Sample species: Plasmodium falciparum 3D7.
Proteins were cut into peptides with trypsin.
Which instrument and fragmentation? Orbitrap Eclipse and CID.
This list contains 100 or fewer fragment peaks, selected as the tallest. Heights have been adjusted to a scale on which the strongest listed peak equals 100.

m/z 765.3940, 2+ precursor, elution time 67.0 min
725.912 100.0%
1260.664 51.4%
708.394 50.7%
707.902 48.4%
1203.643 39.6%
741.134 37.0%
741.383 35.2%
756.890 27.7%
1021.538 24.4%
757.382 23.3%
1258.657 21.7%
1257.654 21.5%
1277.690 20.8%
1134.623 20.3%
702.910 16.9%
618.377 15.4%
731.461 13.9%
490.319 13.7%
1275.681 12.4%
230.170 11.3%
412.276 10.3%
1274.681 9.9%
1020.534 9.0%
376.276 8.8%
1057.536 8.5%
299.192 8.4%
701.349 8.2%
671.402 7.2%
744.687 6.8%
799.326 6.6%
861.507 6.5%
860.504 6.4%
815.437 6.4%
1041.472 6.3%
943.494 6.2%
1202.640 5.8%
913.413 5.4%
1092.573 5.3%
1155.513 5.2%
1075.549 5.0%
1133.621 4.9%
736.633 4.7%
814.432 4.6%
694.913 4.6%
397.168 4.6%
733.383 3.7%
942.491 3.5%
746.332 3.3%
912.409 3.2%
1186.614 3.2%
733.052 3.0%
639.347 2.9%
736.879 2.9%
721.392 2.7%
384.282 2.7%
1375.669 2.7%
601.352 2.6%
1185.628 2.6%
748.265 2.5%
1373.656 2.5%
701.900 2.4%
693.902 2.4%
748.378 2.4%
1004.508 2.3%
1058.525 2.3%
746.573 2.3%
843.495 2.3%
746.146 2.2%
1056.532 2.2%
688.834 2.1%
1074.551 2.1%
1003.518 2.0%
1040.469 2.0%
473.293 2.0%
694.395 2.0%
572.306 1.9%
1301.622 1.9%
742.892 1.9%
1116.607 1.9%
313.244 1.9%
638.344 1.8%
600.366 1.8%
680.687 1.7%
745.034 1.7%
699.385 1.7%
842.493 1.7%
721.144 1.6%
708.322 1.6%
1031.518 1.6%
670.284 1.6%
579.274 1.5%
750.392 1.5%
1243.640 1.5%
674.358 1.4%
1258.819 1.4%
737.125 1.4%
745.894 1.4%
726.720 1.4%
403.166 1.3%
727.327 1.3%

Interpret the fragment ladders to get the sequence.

The neutral mass calculated from the precursor m/z 765.3940 and charge 2+ is 1528.773 Da.

y ladder, read from the C-terminal end, beginning with water plus a proton (19.018):
y1 376.276: +357.258 = K(+229.16)
y2 490.319: +114.043 = N
y3 618.377: +128.058 = Q
y4 731.461: +113.084 = L/I
y5 860.504: +129.043 = E
y6 1020.534: +160.030 = C(+57.02)
y7 1133.621: +113.087 = L/I
Remaining mass between the last y ion and MH+: 396.16 = S(+79.97) with the terminal +229.16

Here is the b series, read from the N-terminus and starting from a proton (1.007):
b1 397.168: +396.161 = S(+79.97) with the terminal +229.16
b3 670.284: +273.116 = possibly C(+57.02) + L/I, or S + W (order not shown)
b4 799.326: +129.042 = E
b5 912.409: +113.083 = L/I
b6 1040.469: +128.060 = Q
Gap from the last b ion to MH+ - H2O: 471.30 = possibly K(+229.16) + N (order not shown)

This spectrum was matched to (+229.16)-S(+79.97)IC(+57.02)ELQNK(+229.16), which has a computed mass of 1528.773 Da. The mass differences alone cannot distinguish L from I.

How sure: 99%
Peak labels:
mz,ion
376.28,y1
490.32,y2
618.38,y3
731.46,y4
860.50,y5
1020.53,y6
1133.62,y7
397.17,b1
670.28,b3
799.33,b4
912.41,b5
1040.47,b6
473.29,y2-NH3
600.37,y3-H2O
601.35,y3-NH3
842.49,y5-H2O
1003.52,y6-NH3
412.28,b2-H3PO4
572.31,b3-H3PO4
701.35,b4-H3PO4
814.43,b5-H3PO4
942.49,b6-H3PO4
1056.53,b7-H3PO4
230.17,whole tag
861.51,y5 isotope